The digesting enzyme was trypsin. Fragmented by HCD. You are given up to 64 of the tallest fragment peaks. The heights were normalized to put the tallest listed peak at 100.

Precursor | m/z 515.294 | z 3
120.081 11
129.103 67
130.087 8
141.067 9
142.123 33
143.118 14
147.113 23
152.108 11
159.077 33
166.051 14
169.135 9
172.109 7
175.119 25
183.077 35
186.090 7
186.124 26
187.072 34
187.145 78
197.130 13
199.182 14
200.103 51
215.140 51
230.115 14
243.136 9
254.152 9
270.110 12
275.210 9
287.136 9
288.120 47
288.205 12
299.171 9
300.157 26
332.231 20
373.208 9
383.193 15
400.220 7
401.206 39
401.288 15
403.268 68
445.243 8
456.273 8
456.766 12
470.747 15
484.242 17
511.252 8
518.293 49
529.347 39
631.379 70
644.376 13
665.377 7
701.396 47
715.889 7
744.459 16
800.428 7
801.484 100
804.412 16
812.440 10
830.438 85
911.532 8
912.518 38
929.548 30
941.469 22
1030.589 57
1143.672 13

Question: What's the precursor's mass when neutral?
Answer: A neutral mass of 1542.860 Da follows from (m/z − 1.00728) × 3.

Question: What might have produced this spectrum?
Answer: {"ITGELTQGILDAGKK": "firm"}

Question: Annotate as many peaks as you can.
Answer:
129.103: y1-H2O
130.087: y1-NH3
141.067: int. TG-H2O
147.113: y1
159.077: int. TG
186.090: int. QG
186.124: int. GK
187.072: int. GE
187.145: a2
197.130: b2-H2O
215.140: b2
230.115: int. TQ
243.136: int. EL
254.152: b3-H2O
270.110: int. TGE-H2O
275.210: y2
287.136: int. TQG
288.120: int. TGE
299.171: int. QGI
300.157: int. GEL
332.231: y3
373.208: a4
383.193: b4-H2O
400.220: int. LTQG
401.206: b4
403.268: y4
456.273: y9-H2O^2
456.766: y9-NH3^2
518.293: y5
631.379: y6
665.377: y13^2
715.889: y14^2
744.459: y7
800.428: b8
801.484: y8
911.532: y9-H2O
912.518: y9-NH3
929.548: y9
1030.589: y10
1143.672: y11

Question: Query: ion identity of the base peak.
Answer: Identity of m/z 801.484: y8 - the last 8 residues (GILDAGKK), charge 1+.

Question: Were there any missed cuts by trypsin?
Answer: n = 1; after K14.

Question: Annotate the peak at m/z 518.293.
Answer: m/z 518.293 is y5: the last 5 residues (DAGKK), charge 1+.

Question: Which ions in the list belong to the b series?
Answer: b2, b4 and b8.